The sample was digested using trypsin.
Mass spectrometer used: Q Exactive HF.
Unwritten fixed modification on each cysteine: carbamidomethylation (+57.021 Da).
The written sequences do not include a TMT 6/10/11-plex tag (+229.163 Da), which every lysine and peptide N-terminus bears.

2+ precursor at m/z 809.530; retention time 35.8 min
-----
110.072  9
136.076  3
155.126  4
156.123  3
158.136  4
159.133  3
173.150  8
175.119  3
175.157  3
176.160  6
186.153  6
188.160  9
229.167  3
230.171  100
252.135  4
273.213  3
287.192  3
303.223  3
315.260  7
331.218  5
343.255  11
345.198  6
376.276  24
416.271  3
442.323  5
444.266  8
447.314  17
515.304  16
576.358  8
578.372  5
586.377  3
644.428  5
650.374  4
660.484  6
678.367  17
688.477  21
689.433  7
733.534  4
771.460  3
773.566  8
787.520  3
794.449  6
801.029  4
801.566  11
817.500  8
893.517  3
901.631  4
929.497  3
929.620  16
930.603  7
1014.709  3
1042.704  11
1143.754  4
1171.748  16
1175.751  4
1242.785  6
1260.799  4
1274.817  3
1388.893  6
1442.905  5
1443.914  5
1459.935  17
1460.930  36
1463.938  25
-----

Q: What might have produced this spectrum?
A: TKIQLEAK [near certain]

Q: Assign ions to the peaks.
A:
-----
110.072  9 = ?
136.076  3 = ?
155.126  4 = ?
156.123  3 = ?
158.136  4 = ?
159.133  3 = ?
173.150  8 = ?
175.119  3 = ?
175.157  3 = ?
176.160  6 = ?
186.153  6 = ?
188.160  9 = ?
229.167  3 = ?
230.171  100 = tag ion
252.135  4 = ?
273.213  3 = ?
287.192  3 = ?
303.223  3 = a1
315.260  7 = ?
331.218  5 = b1
343.255  11 = ?
345.198  6 = ?
376.276  24 = y1
416.271  3 = ?
442.323  5 = ?
444.266  8 = ?
447.314  17 = y2
515.304  16 = ?
576.358  8 = y3
578.372  5 = ?
586.377  3 = b6++
644.428  5 = y7++
650.374  4 = ?
660.484  6 = a2
678.367  17 = ?
688.477  21 = b2
689.433  7 = ?
733.534  4 = ?
771.460  3 = ?
773.566  8 = a3
787.520  3 = ?
794.449  6 = ?
801.029  4 = ?
801.566  11 = b3
817.500  8 = y5
893.517  3 = ?
901.631  4 = a4
929.497  3 = ?
929.620  16 = b4
930.603  7 = ?
1014.709  3 = a5
1042.704  11 = b5
1143.754  4 = a6
1171.748  16 = b6
1175.751  4 = ?
1242.785  6 = b7
1260.799  4 = ?
1274.817  3 = ?
1388.893  6 = ?
1442.905  5 = ?
1443.914  5 = ?
1459.935  17 = ?
1460.930  36 = ?
1463.938  25 = ?
-----

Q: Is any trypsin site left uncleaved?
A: 1 left uncut: after K2.

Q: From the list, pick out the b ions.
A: b1, b2, b3, b4, b5, b6 and b7.

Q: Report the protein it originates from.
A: Myosin-2 (Myh2, G3UW82), residues 918 to 925; number of other genes with the same peptide: 2.